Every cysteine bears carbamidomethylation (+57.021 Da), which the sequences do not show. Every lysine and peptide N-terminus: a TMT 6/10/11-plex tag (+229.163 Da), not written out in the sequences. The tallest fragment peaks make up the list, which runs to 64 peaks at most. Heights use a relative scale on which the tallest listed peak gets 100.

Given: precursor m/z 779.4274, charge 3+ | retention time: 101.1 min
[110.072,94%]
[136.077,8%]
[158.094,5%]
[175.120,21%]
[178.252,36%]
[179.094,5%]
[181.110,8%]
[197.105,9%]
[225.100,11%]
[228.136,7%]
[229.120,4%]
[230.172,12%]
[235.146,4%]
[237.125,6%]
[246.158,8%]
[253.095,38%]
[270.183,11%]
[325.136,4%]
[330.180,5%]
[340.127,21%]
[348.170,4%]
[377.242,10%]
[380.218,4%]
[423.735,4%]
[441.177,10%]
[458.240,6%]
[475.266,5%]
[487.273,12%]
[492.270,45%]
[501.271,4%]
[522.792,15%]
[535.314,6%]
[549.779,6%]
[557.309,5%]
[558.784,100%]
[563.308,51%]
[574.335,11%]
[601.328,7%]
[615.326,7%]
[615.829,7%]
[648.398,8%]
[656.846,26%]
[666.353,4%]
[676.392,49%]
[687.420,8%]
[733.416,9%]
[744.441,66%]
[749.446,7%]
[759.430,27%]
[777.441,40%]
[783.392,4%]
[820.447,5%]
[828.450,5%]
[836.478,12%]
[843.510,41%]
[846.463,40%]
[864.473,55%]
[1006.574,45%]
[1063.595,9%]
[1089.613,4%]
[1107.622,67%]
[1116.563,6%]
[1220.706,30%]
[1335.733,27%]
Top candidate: FDALTSHDITYVGIVQTAR
Estimated confidence: confident, 99%
Modifications: only the fixed ones; Chemical formula: C102[13C]4H167N26[15N]O32; Intensity explained: 88%; Bonds covered: 17 of 18; Protein: Aconitate hydratase domain protein (Dhaf_1133, B8FZW9); Order taken from the database: Q16-T17
Fragment matches: b8++ at 558.784, immonium H at 110.072, y10 at 1107.622, y7 at 744.441, b6 at 864.473, b3 at 563.308, b4 at 676.392, b2 at 492.270, y9 at 1006.574, y8 at 843.510, b6-H2O at 846.463, b5 at 777.441, int. HD at 253.095, y11 at 1220.706, y12 at 1335.733, b5-H2O at 759.430, b10-H2O++ at 656.846, y1 at 175.120, int. SHD at 340.127, cleaved tag at 230.172, a6 at 836.478, y5 at 574.335, int. SH at 225.100, int. VGI at 270.183, b1 at 377.242, int. TSHD at 441.177, int. SH-CO at 197.105, y2 at 246.158, a4 at 648.398, y6 at 687.420, immonium Y at 136.077, b9++ isotope at 615.829, int. VQ at 228.136, b9++ at 615.326, a5 at 749.446, b8 at 1116.563, y4-NH3 at 458.240, a3 at 535.314, b8-H2O++ at 549.779, y4 at 475.266, y3-NH3 at 330.180, y5-NH3 at 557.309, y1-NH3 at 158.094, int. DI at 229.120, b7++ at 501.271, y10-H2O at 1089.613

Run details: The sample under study is from Desulfitobacterium hafniense DCB-2. Peptides were produced with trypsin as the protease. Which instrument and fragmentation? Orbitrap Fusion Lumos and HCD.